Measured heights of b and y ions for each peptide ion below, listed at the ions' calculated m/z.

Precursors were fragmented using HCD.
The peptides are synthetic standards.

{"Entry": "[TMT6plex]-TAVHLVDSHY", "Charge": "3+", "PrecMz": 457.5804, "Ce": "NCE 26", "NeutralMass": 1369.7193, "mzs": [182.081, 319.140, 319.695, 331.218, 376.237, 402.255, 406.172, 425.771, 435.709, 483.285, 501.323, 521.199, 526.801, 595.330, 620.267, 638.382, 733.352, 751.466, 850.535, 870.410, 965.562, 1052.594], "intensities": [9, 11, 89, 1, 27, 20, 18, 7, 13, 36, 100, 14, 19, 5, 33, 20, 26, 2, 1, 2, 2, 2], "annotation": ["y1", "y2", "b4++", "b1", "b5++", "b2", "y3", "b6++", "y7++", "b7++", "b3", "y4", "b8++", "b9++", "y5", "b4", "y6", "b5", "b6", "y7", "b7", "b8"]}

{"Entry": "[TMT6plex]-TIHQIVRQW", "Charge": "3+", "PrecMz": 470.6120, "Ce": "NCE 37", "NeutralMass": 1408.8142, "mzs": [205.097, 291.184, 331.218, 333.156, 355.213, 411.755, 444.302, 483.767, 489.257, 539.340, 581.361, 588.325, 701.409, 709.419, 829.468, 966.527], "intensities": [2, 11, 53, 2, 19, 2, 100, 1, 10, 2, 39, 35, 37, 3, 24, 1], "annotation": ["y1", "b3++", "b1", "y2", "b4++", "b5++", "b2", "y7++", "y3", "b7++", "b3", "y4", "y5", "b4", "y6", "y7"]}

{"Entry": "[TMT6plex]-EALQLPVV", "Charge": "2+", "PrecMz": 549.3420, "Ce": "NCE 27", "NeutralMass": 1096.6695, "mzs": [217.155, 314.207, 427.292, 430.250, 543.334, 671.393, 784.477, 980.598], "intensities": [2, 54, 5, 2, 7, 45, 100, 3], "annotation": ["y2", "y3", "y4", "b2", "b3", "b4", "b5", "b7"]}

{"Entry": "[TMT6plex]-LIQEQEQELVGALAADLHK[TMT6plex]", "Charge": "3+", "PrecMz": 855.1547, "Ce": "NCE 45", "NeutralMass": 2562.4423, "mzs": [257.171, 313.713, 343.254, 376.276, 406.745, 456.338, 513.335, 584.397, 626.419, 713.440, 741.446, 812.483, 841.498, 883.520, 970.541, 996.604, 1067.641, 1098.599, 1124.662, 1223.731, 1227.642, 1340.726], "intensities": [23, 4, 68, 88, 1, 100, 64, 93, 30, 77, 12, 11, 58, 10, 43, 3, 1, 16, 5, 1, 19, 2], "annotation": ["y2++", "y3++", "b1", "y1", "y5++", "b2", "y2", "b3", "y3", "b4", "y4", "y5", "b5", "y6", "b6", "y7", "y8", "b7", "y9", "y10", "b8", "b9"]}

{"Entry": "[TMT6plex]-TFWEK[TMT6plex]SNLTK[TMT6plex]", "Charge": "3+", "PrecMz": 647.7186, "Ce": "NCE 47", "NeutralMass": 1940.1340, "mzs": [331.218, 376.276, 477.323, 478.286, 574.874, 575.837, 590.407, 619.353, 639.395, 664.366, 676.374, 704.450, 732.435, 732.916, 783.440, 791.482, 793.408], "intensities": [100, 71, 47, 56, 5, 4, 19, 5, 3, 21, 12, 14, 4, 4, 2, 20, 26], "annotation": ["b1", "y1", "y2", "b2", "y6++", "b5++", "y3", "b6++", "y7++", "b3", "b7++", "y4", "y8++", "b8++", "b9++", "y5", "b4"]}

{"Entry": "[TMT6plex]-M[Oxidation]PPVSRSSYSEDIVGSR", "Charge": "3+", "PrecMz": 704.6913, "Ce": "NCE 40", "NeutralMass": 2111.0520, "mzs": [175.119, 262.151, 319.172, 377.206, 418.241, 474.258, 531.325, 646.352, 669.340, 670.380, 678.331, 721.847, 733.861, 757.412, 771.381, 775.394, 791.374, 819.908, 847.917, 862.427, 868.434, 897.451, 1025.490, 1112.522, 1199.554], "intensities": [58, 5, 17, 27, 16, 3, 100, 22, 3, 3, 8, 3, 2, 3, 3, 19, 19, 19, 9, 33, 86, 2, 17, 20, 33], "annotation": ["y1", "y2", "y3", "b1", "y4", "b2", "y5", "y6", "b10++", "b4", "y12++", "y13++", "b11++", "b5", "y14++", "y7", "b12++", "y15++", "b13++", "y8", "y16++", "b14++", "y9", "y10", "y11"]}